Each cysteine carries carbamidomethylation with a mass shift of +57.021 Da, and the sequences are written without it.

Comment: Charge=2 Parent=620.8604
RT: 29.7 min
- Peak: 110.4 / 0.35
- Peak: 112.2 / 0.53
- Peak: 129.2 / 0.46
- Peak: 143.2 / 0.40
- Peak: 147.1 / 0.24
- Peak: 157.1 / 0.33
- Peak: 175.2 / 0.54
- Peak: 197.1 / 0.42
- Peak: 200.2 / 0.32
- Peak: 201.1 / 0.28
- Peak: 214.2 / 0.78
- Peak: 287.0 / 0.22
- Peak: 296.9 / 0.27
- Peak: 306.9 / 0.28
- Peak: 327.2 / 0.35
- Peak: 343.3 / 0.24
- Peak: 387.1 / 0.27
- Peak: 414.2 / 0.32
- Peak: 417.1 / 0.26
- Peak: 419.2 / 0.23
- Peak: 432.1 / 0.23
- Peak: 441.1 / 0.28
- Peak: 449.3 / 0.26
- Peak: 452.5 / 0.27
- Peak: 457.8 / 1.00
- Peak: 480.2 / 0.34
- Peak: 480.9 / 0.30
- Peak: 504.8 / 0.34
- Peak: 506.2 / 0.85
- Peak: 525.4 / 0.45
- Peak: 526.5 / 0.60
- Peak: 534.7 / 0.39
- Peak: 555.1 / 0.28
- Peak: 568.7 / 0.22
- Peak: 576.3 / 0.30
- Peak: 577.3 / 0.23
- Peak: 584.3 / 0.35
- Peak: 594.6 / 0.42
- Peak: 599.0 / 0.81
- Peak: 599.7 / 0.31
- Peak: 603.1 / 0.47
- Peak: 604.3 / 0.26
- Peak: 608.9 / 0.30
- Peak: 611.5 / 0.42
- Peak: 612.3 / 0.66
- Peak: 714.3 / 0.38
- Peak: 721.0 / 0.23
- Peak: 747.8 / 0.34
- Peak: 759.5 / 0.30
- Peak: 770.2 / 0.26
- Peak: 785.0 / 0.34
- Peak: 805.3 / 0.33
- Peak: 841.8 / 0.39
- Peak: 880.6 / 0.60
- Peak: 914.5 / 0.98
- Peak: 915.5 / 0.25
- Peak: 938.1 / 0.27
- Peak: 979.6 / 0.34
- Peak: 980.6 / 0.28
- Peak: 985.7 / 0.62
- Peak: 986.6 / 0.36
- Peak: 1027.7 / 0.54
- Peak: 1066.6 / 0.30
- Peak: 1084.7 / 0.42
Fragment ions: 157.1 -> y1-H2O; 175.2 -> y1; 214.2 -> b2; 327.2 -> b3; 343.3 -> y3-H2O; 441.1 -> b8 2+; 457.8 -> y8 2+; 525.4 -> b5; 603.1 -> y5; 612.3 -> precursor-H2O 2+; 880.6 -> b8; 914.5 -> y8; 915.5 -> y8 isotope; 979.6 -> b9; 1027.7 -> y9; 1066.6 -> b10
Possible identities:
* GRLPTINQVSR, confident, 99%
Monoisotopic mass: 1239.7048 Da
Share of listed intensity explained: 32%
Taxon: Methylorubrum extorquens
Observed mass: 1239.706 Da

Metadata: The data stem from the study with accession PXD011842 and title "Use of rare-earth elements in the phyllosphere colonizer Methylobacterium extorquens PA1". Organism: Methylorubrum extorquens PA1. The sample: strain: PA1; material: bacterial cells. Digest: trypsin. Spectra were acquired by HCD fragmentation; the instrument was Orbitrap Fusion. The fragment scans are low resolution (about ±0.5 m/z).